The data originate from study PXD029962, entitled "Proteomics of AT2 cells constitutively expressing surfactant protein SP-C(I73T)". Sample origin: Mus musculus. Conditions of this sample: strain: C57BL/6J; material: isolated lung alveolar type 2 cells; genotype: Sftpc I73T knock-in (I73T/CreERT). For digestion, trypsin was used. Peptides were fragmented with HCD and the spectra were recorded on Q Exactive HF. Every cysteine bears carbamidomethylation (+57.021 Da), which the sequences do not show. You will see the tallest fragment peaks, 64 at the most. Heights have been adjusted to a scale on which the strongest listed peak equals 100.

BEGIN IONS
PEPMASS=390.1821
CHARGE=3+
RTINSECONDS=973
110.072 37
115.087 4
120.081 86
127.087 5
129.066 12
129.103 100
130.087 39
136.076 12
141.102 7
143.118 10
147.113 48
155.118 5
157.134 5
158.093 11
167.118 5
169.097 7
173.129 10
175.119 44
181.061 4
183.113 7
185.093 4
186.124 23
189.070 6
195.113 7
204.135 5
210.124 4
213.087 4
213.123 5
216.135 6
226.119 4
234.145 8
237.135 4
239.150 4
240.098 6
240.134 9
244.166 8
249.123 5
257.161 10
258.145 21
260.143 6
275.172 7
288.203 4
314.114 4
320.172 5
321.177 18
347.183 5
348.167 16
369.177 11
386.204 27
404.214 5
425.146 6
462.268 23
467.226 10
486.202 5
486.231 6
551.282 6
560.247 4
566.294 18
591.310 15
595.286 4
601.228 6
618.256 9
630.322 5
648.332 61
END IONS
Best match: KMENDFEQK (0.99)
Formula: C49H77N13O18S
Precursor mass error: +1.2 ppm
Intensity explained: 42%
Bonds covered: 5 of 8
Protein: Protein diaphanous homolog 1 (Diaph1, O08808)
Species: Mus musculus
Peaks accounted for:
129.103  y1-H2O
120.081  F immonium
147.113  y1
130.087  y1-NH3
386.204  y3-H2O
258.145  y2-NH3
257.161  y2-H2O
618.256  b5
275.172  y2
260.143  b2
601.228  b5-NH3
551.282  y4
404.214  y3
486.202  b4-NH3